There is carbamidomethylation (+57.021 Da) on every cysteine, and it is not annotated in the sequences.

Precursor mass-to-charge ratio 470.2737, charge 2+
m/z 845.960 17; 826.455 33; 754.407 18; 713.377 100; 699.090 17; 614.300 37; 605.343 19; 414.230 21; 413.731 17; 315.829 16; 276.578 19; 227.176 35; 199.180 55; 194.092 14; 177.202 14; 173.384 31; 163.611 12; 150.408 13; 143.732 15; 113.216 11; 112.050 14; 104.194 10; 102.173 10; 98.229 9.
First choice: LLVSHGWK [fairly high]
Modifications: none; Monoisotopic mass: 938.5338 Da; Error: -1.0 ppm; Bonds covered: 3 of 7; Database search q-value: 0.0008; Source protein: Oligopeptide-binding protein AppA (appA1, A0A0D8FR19); Protein's organism: Ferrimicrobium acidiphilum; Residues whose order the peaks leave open: S4-K8
Peak identities:
713.377  y6
199.180  a2
614.300  y5
227.176  b2
826.455  y7
413.731  y7++

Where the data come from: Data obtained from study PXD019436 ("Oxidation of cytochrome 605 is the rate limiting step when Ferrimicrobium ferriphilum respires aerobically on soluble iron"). The sample was prepared from Ferrimicrobium acidiphilum DSM 19497. Conditions of this sample: strain: DSM 19497; material: cells. Digestion protease: trypsin. These are HCD spectra acquired on Orbitrap Fusion.